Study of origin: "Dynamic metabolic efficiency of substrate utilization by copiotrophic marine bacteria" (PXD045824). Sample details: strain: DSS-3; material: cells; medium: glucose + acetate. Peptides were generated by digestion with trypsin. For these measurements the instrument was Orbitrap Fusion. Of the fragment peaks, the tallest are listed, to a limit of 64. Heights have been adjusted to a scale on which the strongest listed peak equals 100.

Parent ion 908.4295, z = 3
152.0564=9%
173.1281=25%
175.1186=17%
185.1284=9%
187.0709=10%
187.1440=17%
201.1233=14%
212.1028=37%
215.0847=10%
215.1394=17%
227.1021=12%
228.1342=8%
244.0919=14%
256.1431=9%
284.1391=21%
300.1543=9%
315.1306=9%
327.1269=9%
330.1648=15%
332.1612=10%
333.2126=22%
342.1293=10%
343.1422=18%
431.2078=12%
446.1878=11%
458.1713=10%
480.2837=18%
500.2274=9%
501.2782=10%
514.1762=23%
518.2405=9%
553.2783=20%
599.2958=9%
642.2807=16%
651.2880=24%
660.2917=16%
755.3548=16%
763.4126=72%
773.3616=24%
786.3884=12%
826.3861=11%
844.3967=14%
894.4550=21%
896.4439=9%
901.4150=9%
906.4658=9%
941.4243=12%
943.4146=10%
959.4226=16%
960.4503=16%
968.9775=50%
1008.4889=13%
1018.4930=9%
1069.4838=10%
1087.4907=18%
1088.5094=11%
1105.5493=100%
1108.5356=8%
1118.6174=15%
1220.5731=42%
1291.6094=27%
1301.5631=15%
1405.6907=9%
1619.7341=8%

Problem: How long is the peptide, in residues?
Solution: Length: 24 residues.

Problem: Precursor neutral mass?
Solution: The value is 2722.267 Da, the product of (m/z − 1.00728) and 3.

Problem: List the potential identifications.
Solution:
1. EGEDTKIADQMTLADPNMPWFSVK, 99%

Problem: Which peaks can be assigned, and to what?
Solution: y3 (333.2126), y4 (480.2837), y6 (763.4126), y7 (894.4550), y8 (1008.4889), y9 (1105.5493), y9 2+ (553.2783), y10 (1220.5731), y11 (1291.6094), b2 (187.0709), b6 (660.2917), b7 (773.3616), b8 (844.3967), b9 (959.4226), b10 (1087.4907), y9-NH3 (1088.5094), y14-NH3 (1619.7341), b5-H2O (514.1762), b6-H2O (642.2807), b7-H2O (755.3548), b8-H2O (826.3861), b9-H2O (941.4243), b10-H2O (1069.4838), b12-H2O (1301.5631), b12-H2O 2+ (651.2880), internal IA (185.1284), internal TL-CO (187.1440), internal PN (212.1028), internal TL (215.1394), internal DQ (244.0919), internal PW-CO (256.1431), internal PW (284.1391), internal IAD (300.1543), internal ADQ (315.1306), internal DPN (327.1269), internal PNM (343.1422), internal PWF (431.2078), internal DPNM (458.1713), internal PWFS (518.2405)